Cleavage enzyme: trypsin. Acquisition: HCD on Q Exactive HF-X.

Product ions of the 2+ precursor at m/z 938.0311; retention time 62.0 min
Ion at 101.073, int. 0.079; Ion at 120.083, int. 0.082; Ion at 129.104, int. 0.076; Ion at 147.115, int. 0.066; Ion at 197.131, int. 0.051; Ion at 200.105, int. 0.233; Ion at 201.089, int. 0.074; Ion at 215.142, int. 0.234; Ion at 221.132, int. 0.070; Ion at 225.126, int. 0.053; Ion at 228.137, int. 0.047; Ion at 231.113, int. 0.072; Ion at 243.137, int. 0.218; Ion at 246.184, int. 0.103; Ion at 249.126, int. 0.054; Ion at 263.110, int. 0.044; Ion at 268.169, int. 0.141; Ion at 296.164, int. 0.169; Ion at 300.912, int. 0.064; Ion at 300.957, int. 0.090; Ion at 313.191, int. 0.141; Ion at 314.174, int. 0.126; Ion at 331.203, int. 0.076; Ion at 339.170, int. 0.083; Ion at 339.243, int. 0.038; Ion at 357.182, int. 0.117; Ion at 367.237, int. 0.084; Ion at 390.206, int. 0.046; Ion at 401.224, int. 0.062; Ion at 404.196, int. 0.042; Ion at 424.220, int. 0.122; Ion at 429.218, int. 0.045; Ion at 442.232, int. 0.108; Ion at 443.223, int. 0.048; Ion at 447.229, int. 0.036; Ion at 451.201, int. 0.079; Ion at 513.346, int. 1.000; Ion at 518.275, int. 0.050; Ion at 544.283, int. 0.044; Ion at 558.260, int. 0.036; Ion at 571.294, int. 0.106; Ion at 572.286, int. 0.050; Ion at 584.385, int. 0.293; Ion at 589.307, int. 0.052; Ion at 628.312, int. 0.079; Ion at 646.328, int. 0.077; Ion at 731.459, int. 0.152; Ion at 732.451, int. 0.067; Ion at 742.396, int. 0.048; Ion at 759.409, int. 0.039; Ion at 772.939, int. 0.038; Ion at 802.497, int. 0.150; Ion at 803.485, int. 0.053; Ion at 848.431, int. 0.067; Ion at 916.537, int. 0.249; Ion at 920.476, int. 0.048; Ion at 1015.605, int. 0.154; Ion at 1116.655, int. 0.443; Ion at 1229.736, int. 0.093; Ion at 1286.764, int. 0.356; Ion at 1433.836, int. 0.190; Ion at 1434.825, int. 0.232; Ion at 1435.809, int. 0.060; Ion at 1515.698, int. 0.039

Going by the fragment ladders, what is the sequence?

The precursor m/z of 938.0311 at charge 2+ translates to a neutral mass of 1874.048 Da.

y ions read from the C-terminal end; the starting point is water plus a proton (19.018):
y1 147.115: +128.097 = K
y2 246.184: +99.069 = V
y? 513.346: +267.162 = residues left unassigned
y? 584.385: +71.039 = A
y? 731.459: +147.074 = F
y? 802.497: +71.038 = A
y? 916.537: +114.040 = N
y? 1015.605: +99.068 = V
y? 1116.655: +101.050 = T
y? 1229.736: +113.081 = L/I
y? 1286.764: +57.028 = G
y? 1433.836: +147.072 = F
The whole peptide (MH+) lies 441.22 above the last y ion, matching residues left unassigned

b series from the N-terminal end, starting value H+ (1.007):
b2 243.137: +242.130 = a gap (could be E + L/I, or K + N, in either order)
b3 314.174: +71.037 = A
b4 442.232: +128.058 = Q
b5 589.307: +147.075 = F
b6 646.328: +57.021 = G
b7 759.409: +113.081 = L/I

The steps fix (242.130 Da)AQFGLTVNAFA(267.162 Da)VK, where a mass stands for residues that they leave open. Leu and Ile weigh the same, so both are written L.

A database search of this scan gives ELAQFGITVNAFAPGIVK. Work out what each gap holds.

Gap 242.130 -> EL (242.127)
Gap 267.162 -> PGI (267.158)
Calculated mass 1874.030 Da; observed 1874.048 Da.

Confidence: very high
Matched peaks:
101.073 → Imm-Q
120.083 → Imm-F
129.104 → y1-H2O
147.115 → y1
200.105 → AQ internal
215.142 → a2
225.126 → b2-H2O
243.137 → b2
246.184 → y2
268.169 → PGI internal
296.164 → b3-H2O
313.191 → LAQ internal
314.174 → b3
367.237 → PGIV internal
404.196 → AQFG internal
424.220 → b4-H2O
442.232 → b4
513.346 → y5
571.294 → b5-H2O
572.286 → b5-NH3
584.385 → y6
589.307 → b5
628.312 → b6-H2O
646.328 → b6
731.459 → y7
759.409 → b7
772.939 → y15-NH3++
802.497 → y8
916.537 → y9
1015.605 → y10
1116.655 → y11
1229.736 → y12
1286.764 → y13
1433.836 → y14